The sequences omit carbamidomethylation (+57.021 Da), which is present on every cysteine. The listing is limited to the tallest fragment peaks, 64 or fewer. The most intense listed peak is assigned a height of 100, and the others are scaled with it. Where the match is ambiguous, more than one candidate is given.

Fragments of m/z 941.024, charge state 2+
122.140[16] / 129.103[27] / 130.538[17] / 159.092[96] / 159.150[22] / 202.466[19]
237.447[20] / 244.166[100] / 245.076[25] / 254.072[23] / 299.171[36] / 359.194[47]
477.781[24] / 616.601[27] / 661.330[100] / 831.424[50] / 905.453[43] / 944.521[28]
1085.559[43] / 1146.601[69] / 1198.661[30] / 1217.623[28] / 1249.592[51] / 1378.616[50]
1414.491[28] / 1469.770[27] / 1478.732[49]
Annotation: y1-H2O at 129.103, y2 at 244.166, b3 at 299.171, y10 at 1085.559
Possible peptides:
- LANLTGLIVNNDSNVVPK, fairly confident, 90%
Modifications: none; Explained intensity: 19%; Backbone bonds with an ion: 3 of 17; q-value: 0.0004; Protein match: Uncharacterized protein LOC113499333 (LOC113499333, A0A7E5W4M8); Observed mass: 1880.033 Da; Residues whose order the peaks leave open: L1-N3, L4-I8, V9-V16, P17-K18

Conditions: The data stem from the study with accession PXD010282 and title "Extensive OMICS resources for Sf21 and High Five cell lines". Species listed for the study: Spodoptera frugiperda and Trichoplusia ni. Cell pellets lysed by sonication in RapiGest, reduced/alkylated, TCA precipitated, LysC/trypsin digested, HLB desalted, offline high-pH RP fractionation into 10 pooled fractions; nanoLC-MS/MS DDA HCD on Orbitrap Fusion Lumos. Sample details: strain: High Five; material: cells; extract: tryptic peptides, high pH reversed-phase prefractionated; method: MaxQuant Andromeda peak list, HCD FTMS. The peptides result from digestion with trypsin. These are deconvoluted peaks, so an ion of higher charge, the precursor included, can appear at its 1+ m/z.